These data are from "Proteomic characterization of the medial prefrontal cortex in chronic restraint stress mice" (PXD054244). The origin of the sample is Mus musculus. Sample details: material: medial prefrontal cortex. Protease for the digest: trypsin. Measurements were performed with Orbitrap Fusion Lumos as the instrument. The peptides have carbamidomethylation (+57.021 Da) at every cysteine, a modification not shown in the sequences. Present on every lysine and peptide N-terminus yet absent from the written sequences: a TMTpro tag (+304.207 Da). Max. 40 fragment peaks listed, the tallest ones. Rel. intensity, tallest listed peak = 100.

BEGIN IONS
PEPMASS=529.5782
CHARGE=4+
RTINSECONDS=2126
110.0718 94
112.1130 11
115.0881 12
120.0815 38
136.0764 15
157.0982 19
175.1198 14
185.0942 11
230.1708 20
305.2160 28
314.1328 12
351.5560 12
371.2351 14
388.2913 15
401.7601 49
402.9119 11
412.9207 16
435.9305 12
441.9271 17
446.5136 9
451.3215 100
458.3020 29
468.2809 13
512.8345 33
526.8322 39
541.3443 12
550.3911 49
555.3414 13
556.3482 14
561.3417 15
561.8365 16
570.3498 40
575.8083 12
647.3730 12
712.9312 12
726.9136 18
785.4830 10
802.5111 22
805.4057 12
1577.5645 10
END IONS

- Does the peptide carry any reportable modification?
  The answer is no.

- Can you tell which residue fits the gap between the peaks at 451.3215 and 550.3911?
  The spacing of 99.0696 matches valine (V), whose residue mass is 99.0684.

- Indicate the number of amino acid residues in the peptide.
  13 residues in total.

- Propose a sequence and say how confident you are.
  RLIDLHSPSEIVK
Assignment confidence: 99%

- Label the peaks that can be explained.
  451.3215 y1
550.3911 y2
802.5111 b4
401.7601 b4(2+)
458.3020 b5(2+)
526.8322 b6(2+)
351.5560 b6(3+)
570.3498 b7(2+)
412.9207 b8(3+)
441.9271 b9(3+)
726.9136 b10(2+)
785.4830 b4-NH3
561.3417 b7-H2O(2+)
561.8365 b7-NH3(2+)
157.0982 internal-SP-CO
185.0942 internal-SP
110.0718 Imm-H
305.2160 tag ion

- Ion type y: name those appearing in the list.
  y1 and y2.